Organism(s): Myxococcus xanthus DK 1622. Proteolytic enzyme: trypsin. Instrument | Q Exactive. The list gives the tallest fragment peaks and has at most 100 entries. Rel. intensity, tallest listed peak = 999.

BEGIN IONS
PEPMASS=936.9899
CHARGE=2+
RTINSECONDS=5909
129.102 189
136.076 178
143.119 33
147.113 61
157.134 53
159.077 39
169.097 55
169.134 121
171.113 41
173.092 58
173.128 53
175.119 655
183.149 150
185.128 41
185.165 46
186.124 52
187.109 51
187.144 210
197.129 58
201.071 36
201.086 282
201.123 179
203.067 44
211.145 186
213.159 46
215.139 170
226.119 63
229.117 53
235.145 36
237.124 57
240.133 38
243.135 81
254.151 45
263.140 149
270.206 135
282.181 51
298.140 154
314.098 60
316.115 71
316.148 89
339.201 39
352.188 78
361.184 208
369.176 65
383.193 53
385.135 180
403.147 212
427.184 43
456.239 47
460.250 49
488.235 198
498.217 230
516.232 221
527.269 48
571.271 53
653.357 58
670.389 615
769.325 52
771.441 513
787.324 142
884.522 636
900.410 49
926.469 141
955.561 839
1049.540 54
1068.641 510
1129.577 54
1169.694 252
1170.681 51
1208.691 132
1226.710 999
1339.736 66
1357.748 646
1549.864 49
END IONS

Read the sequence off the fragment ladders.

Precursor: m/z 936.9899; charge: 2+; neutral mass: 1871.965 Da.

y series from the C-terminal end, starting value H2O + H+ (19.018):
y1 175.119: +156.101 = R
y 361.184: +186.065 = a gap that fits W, or A + D, or E + G (order open)
y 460.250: +99.066 = V
y 670.389: +210.139 = a gap that fits L/I + P (order open)
y 771.441: +101.052 = T
y 884.522: +113.081 = L/I
y 955.561: +71.039 = A
y 1068.641: +113.080 = L/I
y 1169.694: +101.053 = T
y 1226.710: +57.016 = G
y 1357.748: +131.038 = M
Last y ion to whole peptide (MH+): 515.22 = an open gap

b series read N-terminus first; origin at a proton (1.007):
b2 201.086: +200.079 = a gap that fits A + E (order open)
b3 316.115: +115.029 = D
b4 403.147: +87.032 = S
b5 516.232: +113.085 = L/I

Combined: <200.079>DSLMGTLALT<210.139>V<186.065>R. These steps give only the mass of each gap. I and L are not distinguished.

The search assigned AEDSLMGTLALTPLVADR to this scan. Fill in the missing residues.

200.079 Da is AE, whose residues add up to 200.080.
210.139 Da is PL, whose residues add up to 210.137.
186.065 Da is AD, whose residues add up to 186.064.
Its calculated mass is 1871.966 Da, and the precursor gives 1871.965.

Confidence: 0.99
What each peak is:
mz,ion
175.119,y1
361.184,y3
460.250,y4
670.389,y6
771.441,y7
884.522,y8
955.561,y9
1068.641,y10
1169.694,y11
1226.710,y12
1357.748,y13
201.086,b2
316.115,b3
403.147,b4
516.232,b5
653.357,y6-NH3
1208.691,y12-H2O
1339.736,y13-H2O
385.135,b4-H2O
498.217,b5-H2O
787.324,b8-H2O
900.410,b9-H2O
173.092,a2
488.235,a5
143.119,int. VA-CO
157.134,int. LA-CO
159.077,int. GT
171.113,int. VA
173.128,int. SL-CO
183.149,int. PL-CO
185.128,int. LA
185.165,int. LV-CO
187.144,int. TL-CO
197.129,int. TL-H2O
201.123,int. SL
203.067,int. DS
211.145,int. PL
213.159,int. LV
215.139,int. TL